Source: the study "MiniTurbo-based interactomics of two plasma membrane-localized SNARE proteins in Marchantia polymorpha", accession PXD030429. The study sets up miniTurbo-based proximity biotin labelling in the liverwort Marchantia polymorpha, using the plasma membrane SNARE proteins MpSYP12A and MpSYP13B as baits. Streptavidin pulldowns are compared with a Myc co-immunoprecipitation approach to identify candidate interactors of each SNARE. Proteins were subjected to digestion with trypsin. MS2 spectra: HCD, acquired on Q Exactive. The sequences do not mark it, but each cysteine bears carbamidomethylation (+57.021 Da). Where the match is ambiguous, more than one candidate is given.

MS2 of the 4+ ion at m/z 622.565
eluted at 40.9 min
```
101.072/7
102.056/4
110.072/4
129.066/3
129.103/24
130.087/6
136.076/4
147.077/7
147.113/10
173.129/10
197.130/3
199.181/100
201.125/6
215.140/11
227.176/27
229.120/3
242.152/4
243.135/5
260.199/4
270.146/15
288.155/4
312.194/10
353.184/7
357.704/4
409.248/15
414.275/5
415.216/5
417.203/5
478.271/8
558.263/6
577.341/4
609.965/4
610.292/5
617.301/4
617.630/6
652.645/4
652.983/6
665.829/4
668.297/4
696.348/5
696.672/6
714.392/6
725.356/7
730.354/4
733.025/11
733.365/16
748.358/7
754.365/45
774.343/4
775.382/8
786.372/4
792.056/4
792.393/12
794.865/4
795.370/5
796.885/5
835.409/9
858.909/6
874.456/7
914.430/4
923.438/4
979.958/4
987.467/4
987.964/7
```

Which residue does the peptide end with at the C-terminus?
K, that is, lysine.

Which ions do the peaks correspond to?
{"101.072": "Imm-Q", "102.056": "Imm-E", "110.072": "Imm-H", "129.103": "y1-H2O", "130.087": "y1-NH3", "147.113": "y1", "173.129": "int(IS-CO)", "199.181": "a2", "201.125": "int(IS)", "215.140": "int(IE-CO)", "227.176": "b2", "243.135": "int(IE)", "260.199": "y2", "270.146": "int(ISS-H2O)", "288.155": "int(ISS)", "357.704": "y6 2+", "414.275": "y4-CH4SO", "415.216": "y7 2+", "478.271": "y4", "558.263": "y10 2+", "577.341": "y5", "665.829": "y12 2+", "696.348": "y18 3+", "714.392": "y6", "725.356": "y19 3+", "730.354": "y13 2+", "754.365": "y20 3+", "792.056": "y21 3+", "794.865": "y14 2+", "795.370": "y14 2+ 13C", "858.909": "y15 2+", "914.430": "y16-NH3 2+", "987.467": "y17 2+", "987.964": "y17 2+ 13C"}

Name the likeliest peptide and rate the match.
IISSIEQKEESKGNDDHVAM[+15.9949]IK
P(correct): 99%
Alternative assignments: n/a